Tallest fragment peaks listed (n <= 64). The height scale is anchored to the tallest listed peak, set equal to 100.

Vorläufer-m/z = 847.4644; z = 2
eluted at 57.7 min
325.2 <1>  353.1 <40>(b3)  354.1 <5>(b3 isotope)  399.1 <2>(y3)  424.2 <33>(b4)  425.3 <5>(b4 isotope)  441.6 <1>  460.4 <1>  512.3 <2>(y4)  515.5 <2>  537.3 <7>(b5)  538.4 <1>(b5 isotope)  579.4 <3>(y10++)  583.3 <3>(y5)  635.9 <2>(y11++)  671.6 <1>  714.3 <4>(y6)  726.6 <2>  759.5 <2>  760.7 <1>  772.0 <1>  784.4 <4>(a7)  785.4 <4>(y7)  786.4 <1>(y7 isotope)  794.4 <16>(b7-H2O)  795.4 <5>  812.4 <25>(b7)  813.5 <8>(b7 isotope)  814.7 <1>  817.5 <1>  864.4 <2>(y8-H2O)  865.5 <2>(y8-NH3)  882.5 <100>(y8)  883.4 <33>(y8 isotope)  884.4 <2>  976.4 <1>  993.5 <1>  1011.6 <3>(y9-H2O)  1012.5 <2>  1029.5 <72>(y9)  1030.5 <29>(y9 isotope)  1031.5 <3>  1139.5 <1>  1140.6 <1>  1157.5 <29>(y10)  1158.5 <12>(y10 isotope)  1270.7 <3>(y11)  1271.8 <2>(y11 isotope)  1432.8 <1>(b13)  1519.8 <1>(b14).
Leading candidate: (-17.03)-QLQALKFPAMAIHSR - 0.99
Modified residues: cyclisation to pyroglutamate on the N-terminus
Matched intensity: 94%

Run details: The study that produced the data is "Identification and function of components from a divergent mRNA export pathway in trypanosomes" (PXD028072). Sample from Trypanosoma cruzi Dm28c. The study looks for protein interactors of the mRNA export factors TcSub2 and TceIF4AIII in Trypanosoma cruzi, to find new parts of the trypanosome mRNA maturation and export machinery. Each bait purification is paired with a wild-type control purification. Protease used: trypsin. Data were collected on LTQ Orbitrap XL ETD. The fragment scans are low resolution (about ±0.5 m/z).